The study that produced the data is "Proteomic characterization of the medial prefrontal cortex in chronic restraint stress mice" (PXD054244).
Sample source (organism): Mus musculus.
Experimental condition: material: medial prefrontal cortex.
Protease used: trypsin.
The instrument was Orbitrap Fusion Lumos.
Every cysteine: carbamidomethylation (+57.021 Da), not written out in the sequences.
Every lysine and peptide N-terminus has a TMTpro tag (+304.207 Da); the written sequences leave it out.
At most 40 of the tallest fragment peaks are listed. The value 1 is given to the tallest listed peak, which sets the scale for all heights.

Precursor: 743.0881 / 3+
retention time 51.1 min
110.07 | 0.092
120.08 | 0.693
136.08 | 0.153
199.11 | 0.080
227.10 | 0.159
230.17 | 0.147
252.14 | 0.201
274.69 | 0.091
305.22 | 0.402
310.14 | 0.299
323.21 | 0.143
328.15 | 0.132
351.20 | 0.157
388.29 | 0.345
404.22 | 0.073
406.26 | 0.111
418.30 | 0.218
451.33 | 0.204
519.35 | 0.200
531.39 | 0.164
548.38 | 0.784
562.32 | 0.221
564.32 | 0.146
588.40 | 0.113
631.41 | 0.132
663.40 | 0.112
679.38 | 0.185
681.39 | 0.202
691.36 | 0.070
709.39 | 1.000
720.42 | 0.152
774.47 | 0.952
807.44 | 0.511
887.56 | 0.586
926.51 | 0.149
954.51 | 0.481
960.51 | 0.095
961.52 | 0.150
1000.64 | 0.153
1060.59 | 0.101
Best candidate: TLCQFPETLLGDPK [confident]
Modified residues: only the fixed ones | Chemical formula: C88[13C]14H165N19[15N]4O29S | Calculated mass: 2226.2215 Da | Matched intensity: 43% | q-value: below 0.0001 | Organism: Mus musculus | Observed mass: 2226.242 Da
Annotation: F immonium 120.08; y2²⁺ 274.69; whole tag 305.22; internal-PET-H2O 310.14; internal-PET 328.15; b1 406.26; y1 451.33; b2 519.35; y2 548.38; y3 663.40; b3 679.38; y4 720.42; b4 807.44; a5 926.51; b5 954.51